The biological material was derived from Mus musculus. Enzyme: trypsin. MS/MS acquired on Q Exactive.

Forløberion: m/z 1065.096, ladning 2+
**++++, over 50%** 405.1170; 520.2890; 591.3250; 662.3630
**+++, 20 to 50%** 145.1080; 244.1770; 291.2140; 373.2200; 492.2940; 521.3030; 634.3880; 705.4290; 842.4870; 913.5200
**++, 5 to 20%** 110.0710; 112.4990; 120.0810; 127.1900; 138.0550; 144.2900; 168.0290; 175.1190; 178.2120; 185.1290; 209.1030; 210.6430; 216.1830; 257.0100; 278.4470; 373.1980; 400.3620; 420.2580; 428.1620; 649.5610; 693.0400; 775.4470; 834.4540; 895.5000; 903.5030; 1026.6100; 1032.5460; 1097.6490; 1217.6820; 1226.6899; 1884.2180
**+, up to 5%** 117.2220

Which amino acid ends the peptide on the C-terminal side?
It is lysine (K).

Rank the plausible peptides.
[+144.1021]-VEFAALQEALAHALTEK[+144.1021] - 0.99

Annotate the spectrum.
291.2140 -> y1; 420.2580 -> y2; 521.3030 -> y3; 634.3880 -> y4; 705.4290 -> y5; 842.4870 -> y6; 913.5200 -> y7; 1026.6100 -> y8; 1097.6490 -> y9; 1226.6899 -> y10; 244.1770 -> b1; 373.2200 -> b2; 520.2890 -> b3; 591.3250 -> b4; 662.3630 -> b5; 775.4470 -> b6; 903.5030 -> b7; 1032.5460 -> b8; 895.5000 -> y7-H2O; 216.1830 -> a1; 492.2940 -> a3; 185.1290 -> AL internal; 209.1030 -> AH internal; 110.0710 -> immonium H; 120.0810 -> immonium F; 145.1080 -> intact tag

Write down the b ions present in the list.
b1, b2, b3, b4, b5, b6, b7 and b8.

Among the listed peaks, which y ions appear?
y1, y2, y3, y4, y5, y6, y7, y8, y9 and y10.

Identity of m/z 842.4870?
m/z 842.4870: y6, the last 6 residues (HALTEK), charge 1+.

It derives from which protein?
Nuclear mitotic apparatus protein 1 (Numa1, E9Q7G0), residues 1030 to 1046.